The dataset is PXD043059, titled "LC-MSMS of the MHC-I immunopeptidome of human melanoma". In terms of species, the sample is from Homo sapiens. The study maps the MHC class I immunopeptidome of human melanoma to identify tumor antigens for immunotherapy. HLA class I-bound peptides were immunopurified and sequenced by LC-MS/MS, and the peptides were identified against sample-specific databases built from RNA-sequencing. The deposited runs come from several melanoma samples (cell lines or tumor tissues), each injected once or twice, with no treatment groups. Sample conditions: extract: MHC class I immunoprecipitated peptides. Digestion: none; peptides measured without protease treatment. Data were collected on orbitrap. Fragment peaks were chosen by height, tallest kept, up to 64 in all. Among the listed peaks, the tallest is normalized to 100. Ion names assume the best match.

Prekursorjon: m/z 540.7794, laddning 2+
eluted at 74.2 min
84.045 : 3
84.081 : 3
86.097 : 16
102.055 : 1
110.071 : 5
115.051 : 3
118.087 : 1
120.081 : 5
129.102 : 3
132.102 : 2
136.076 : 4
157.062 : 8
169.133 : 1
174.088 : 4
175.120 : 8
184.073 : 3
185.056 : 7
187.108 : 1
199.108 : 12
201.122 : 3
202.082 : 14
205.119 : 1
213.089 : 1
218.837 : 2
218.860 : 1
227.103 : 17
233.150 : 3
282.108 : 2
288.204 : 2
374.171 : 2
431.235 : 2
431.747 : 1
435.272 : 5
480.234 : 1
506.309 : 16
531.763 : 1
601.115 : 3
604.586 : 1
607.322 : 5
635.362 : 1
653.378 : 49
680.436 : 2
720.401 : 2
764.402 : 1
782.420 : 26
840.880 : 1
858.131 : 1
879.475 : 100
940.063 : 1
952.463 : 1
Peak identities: {"84.045": "immonium E-H2O", "86.097": "immonium L/I", "102.055": "immonium E", "120.081": "immonium F", "174.088": "a2", "175.120": "y1", "184.073": "b2-H2O", "185.056": "b2-NH3", "199.108": "int(PE-CO)", "202.082": "b2", "227.103": "int(PE)", "282.108": "b3-NH3", "288.204": "y2", "374.171": "int(PEF)", "431.235": "y7-H2O 2+", "435.272": "y3", "506.309": "y4", "653.378": "y5", "782.420": "y6", "879.475": "y7"}
Call: SNPEFAFLR
Match probability: 0.99
Elemental formula: C50H73N13O14
Monoisotopic mass: 1079.5400 Da
Error: +3.9 ppm
Backbone bonds with an ion: 7 of 8
Source protein: 1-phosphatidylinositol 4,5-bisphosphate phosphodiesterase gamma-1 (PLCG1, P19174)
Taxon: Homo sapiens
Order not shown by the fragments: S1-N2